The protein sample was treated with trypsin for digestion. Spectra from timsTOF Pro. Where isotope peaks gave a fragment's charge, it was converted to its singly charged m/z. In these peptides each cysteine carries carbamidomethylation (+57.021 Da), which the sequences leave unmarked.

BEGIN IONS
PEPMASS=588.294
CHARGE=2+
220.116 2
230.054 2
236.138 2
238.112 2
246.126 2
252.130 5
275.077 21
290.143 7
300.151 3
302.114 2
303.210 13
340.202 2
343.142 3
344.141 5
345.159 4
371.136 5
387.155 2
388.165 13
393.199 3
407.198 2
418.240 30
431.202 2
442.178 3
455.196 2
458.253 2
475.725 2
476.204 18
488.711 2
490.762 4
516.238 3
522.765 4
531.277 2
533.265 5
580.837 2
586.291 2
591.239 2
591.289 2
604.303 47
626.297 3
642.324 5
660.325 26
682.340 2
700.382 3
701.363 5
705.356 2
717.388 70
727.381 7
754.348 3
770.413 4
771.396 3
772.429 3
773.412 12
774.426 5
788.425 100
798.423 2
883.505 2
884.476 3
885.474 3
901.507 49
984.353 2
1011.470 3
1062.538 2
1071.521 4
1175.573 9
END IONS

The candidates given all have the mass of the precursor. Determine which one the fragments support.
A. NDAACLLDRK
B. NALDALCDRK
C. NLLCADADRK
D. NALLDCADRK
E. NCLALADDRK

E: NCLALADDRK. b and y ion matches: 3 for A, 3 for B, 4 for C, 3 for D and 10 for E.

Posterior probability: 99%
Ions assigned:
* 275.077 = b2
* 303.210 = y2
* 345.159 = CLA internal
* 371.136 = b3-NH3
* 388.165 = b3
* 418.240 = y3
* 442.178 = b4-NH3
* 516.238 = y4-NH3
* 522.765 = y9-NH3++
* 531.277 = y9++
* 533.265 = y4
* 586.291 = y5-H2O
* 604.303 = y5
* 626.297 = b6-NH3
* 717.388 = y6
* 770.413 = y7-H2O
* 771.396 = y7-NH3
* 788.425 = y7
* 883.505 = y8-H2O
* 884.476 = y8-NH3
* 885.474 = y8-NH3 13C
* 901.507 = y8
* 1011.470 = b9-H2O
* 1175.573 = precursor